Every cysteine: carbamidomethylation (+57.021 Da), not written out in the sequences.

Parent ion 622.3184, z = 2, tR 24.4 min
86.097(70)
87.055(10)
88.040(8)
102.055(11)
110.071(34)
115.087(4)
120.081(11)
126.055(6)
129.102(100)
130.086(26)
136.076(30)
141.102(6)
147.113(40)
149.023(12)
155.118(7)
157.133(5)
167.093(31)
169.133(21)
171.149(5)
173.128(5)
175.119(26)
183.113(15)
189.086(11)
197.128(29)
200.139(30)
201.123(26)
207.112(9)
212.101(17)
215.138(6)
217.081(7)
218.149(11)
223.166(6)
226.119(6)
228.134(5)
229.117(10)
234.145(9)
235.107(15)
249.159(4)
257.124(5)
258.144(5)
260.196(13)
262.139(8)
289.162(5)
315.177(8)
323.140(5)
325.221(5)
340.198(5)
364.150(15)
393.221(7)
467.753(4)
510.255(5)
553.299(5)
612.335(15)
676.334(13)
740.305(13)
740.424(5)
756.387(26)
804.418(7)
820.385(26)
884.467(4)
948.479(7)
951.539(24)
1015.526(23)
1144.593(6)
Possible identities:
1) LDPNKGPM(+15.99)IDK (99%)
Modifications: oxidation on M8
Intensity explained: 39%
Species: Schistosoma mansoni
Neutral mass: 1242.622 Da
Ions assigned: 86.097 = imm L/I, 87.055 = imm N, 88.040 = imm D, 129.102 = y1-H2O, 130.086 = y1-NH3, 147.113 = y1, 201.123 = a2, 229.117 = b2, 262.139 = y2, 340.198 = int PNK, 612.335 = y6-CH4SO, 676.334 = y6, 740.424 = y7-CH4SO, 804.418 = y7, 1015.526 = y9

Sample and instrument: organism=Schistosoma mansoni. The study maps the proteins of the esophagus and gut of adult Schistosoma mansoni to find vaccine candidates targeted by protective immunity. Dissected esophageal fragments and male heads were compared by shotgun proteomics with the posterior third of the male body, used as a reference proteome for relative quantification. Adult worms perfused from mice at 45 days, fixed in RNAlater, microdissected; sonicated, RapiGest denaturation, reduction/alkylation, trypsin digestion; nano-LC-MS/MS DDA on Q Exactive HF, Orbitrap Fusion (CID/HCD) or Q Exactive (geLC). Recorded for this sample: material: male posterior third (back end); time: adult, 45 days after mouse infection; sex: male. The peptides come from proteins digested with trypsin.